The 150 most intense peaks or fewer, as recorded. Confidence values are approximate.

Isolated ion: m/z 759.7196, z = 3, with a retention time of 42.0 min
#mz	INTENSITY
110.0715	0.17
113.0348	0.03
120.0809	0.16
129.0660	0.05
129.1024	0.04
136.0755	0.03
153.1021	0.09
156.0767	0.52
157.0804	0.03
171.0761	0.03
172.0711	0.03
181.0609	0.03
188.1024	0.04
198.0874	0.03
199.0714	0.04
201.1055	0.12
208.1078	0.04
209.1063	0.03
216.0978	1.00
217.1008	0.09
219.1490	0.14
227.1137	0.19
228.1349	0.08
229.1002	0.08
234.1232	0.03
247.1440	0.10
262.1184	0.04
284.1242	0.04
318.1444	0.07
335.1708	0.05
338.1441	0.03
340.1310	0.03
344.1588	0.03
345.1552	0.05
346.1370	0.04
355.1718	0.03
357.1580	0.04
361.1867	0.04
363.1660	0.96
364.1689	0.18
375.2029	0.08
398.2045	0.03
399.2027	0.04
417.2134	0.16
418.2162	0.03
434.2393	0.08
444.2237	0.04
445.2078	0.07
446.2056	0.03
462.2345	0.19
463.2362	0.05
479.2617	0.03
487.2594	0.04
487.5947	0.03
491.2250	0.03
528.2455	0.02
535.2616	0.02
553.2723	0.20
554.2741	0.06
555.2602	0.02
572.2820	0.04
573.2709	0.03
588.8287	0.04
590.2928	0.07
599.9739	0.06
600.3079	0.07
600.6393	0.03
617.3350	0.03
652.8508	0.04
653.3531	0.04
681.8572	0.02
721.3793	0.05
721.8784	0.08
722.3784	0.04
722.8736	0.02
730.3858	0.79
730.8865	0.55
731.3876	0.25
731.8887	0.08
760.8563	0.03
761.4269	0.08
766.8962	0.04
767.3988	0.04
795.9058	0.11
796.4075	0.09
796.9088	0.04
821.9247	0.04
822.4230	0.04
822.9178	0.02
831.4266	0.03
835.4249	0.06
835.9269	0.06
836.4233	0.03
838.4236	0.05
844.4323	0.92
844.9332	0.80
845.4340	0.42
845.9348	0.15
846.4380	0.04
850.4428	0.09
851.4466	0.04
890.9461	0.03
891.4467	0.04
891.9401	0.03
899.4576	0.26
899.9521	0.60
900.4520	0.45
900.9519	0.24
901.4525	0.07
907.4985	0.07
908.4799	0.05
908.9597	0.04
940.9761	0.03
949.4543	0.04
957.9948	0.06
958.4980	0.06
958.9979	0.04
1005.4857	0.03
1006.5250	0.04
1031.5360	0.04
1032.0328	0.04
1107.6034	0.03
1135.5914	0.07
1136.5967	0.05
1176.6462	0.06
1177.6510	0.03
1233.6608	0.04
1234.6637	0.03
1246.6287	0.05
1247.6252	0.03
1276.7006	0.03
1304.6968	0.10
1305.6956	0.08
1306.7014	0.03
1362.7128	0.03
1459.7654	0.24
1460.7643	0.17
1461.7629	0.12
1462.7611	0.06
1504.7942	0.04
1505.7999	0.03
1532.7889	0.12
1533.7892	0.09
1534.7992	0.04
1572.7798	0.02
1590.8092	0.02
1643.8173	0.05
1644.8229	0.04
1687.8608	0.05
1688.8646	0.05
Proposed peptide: TNFVQPMPGEGLRPSLPTQAH
Probability correct: 0.99
Lower-ranked matches: none close
PTMs: none; Monoisotopic mass: 2276.1372 Da; Precursor error: -0.1 ppm; Intensity explained: 82%; Backbone bonds with an ion: 13 of 20; Observed mass: 2276.137 Da; Order not fixed by the main ion series: T1-N2, G9-E10, G11-R13, P14-L16, P17-T18
Assigned peaks:
b2	216.10
b3	363.17
y16^2	844.43
y16^2 M+1	844.93
y14^2	730.39
y17-NH3^2	899.95
y14^2 M+1	730.89
y1	156.08
y17-NH3^2 M+1	900.45
y16^2 M+2	845.43
y17-H2O^2	899.46
y14^2 M+2	731.39
y14	1459.77
y17-NH3^2 M+2	900.95
y5	553.27
b4	462.23
y2	227.11
b3 M+1	364.17
imm. H	110.07
y14 M+1	1460.76
y8-NH3^2	417.21
imm. F	120.08
y16^2 M+3	845.93
int. FV-CO	219.15
y14 M+2	1461.76
int. PM-CO	201.11
y15^2	795.91
int. FV	247.14
y15^2 M+1	796.41
b2 M+1	217.10
y8	850.44
a4	434.24
y14-NH3^2	721.88
int. FVQ	375.20
int. VQ	228.13
int. PM	229.10
y14^2 M+3	731.89
y17-NH3^2 M+3	901.45
b4-NH3	445.21
b5	590.29
y16-H2O^2	835.42
y18^2	957.99
y18^2 M+1	958.50
y5 M+1	554.27
y11	1176.65
y16-H2O^2 M+1	835.93
y14 M+3	1462.76
b4 M+1	463.24
y16	1687.86
a3	335.17
y14-H2O^2	721.38
b3-H2O	345.16
y16 M+1	1688.86
b4-H2O	444.22
int. NF	262.12
y14-NH3^2 M+1	722.38
int. QPM	357.16
int. PGE	284.12
int. NFV	361.19
y15^2 M+2	796.91
b3-NH3	346.14
y19^2	1031.54
b2-NH3	199.07
y8 M+1	851.45
y11^2	588.83
b5-H2O	572.28
y18^2 M+2	959.00
y19^2 M+1	1032.03
a2	188.10
y16-H2O^2 M+2	836.42
int. PTQA	398.20
y11 M+1	1177.65
y3	355.17
y1 M+1	157.08
y13	1362.71
b5-NH3	573.27
int. NF-CO	234.12
b2-H2O	198.09
y3-NH3	338.14
y5-H2O	535.26
y14-NH3^2 M+2	722.87
y13^2	681.86
y15	1590.81

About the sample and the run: Origin (species): Homo sapiens. These are HCD spectra.